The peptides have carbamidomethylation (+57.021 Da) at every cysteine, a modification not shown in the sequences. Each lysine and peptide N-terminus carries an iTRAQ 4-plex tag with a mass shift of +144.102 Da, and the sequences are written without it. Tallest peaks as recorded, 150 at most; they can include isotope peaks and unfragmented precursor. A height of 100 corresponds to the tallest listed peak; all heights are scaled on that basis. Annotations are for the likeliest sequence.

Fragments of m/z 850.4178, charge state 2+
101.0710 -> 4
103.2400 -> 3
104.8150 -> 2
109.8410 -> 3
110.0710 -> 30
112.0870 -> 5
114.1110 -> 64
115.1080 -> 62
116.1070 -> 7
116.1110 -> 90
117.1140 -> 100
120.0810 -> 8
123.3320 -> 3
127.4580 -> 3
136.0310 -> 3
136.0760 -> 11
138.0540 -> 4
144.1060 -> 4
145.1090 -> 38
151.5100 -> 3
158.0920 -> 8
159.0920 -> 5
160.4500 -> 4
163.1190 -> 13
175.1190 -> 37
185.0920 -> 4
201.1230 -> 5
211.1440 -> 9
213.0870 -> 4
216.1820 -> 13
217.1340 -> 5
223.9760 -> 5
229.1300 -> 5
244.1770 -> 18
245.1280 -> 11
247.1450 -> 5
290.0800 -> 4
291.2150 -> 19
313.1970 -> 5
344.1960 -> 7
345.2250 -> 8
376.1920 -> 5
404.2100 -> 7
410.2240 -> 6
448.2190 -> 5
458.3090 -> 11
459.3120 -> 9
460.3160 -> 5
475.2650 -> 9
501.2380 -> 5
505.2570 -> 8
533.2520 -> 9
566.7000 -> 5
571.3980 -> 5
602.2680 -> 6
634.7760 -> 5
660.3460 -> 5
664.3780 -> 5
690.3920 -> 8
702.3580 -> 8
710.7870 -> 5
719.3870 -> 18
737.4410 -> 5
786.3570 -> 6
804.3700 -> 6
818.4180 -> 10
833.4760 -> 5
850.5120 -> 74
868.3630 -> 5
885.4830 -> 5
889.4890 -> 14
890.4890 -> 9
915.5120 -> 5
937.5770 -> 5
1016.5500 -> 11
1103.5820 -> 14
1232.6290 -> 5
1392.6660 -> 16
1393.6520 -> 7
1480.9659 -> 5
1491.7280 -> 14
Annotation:
reporter ion 117.1140
reporter ion 116.1110
reporter ion 114.1110
reporter ion 115.1080
cleaved tag 145.1090
y1 175.1190
b1 244.1770
y6 719.3870
y12-CH4SO 1392.6660
y10-CH4SO 1103.5820
a1 216.1820
y9-CH4SO 1016.5500
precursor-CH4SO^2 818.4180
y4 475.2650
b3 533.2520
imm F 120.0810
a3 505.2570
y6-NH3 702.3580
y1-NH3 158.0920
internal PFV 344.1960
b11-H2O 1393.6520
b2 404.2100
reporter ion 116.1070
b6-CH4SO 804.3700
b4-H2O 602.2680
y8-CH4SO 915.5120
y11-CH4SO 1232.6290
b6 868.3630
imm R-NH3 112.0870
y3 376.1920
internal FVSN 448.2190
Sequence: VCESTM[+15.9949]LPFVSNR
P(correct): 0.99
Formula: C69[13C]3H118N19[15N]O23S2
Monoisotopic mass: 1698.8191 Da
Mass error: +1.1 ppm
Cleavages seen: 8 of 12
Protein match: Tektin-3 (Tekt3, Q6X6Z7)
Species: Mus musculus
Precursor neutral mass: 1698.821 Da

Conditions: Species: Mus musculus. Experimental condition: material: sperm; itraq mix: Cmtm4 knockout and wild type. The peptides result from digestion with trypsin. Instrument used: Q Exactive.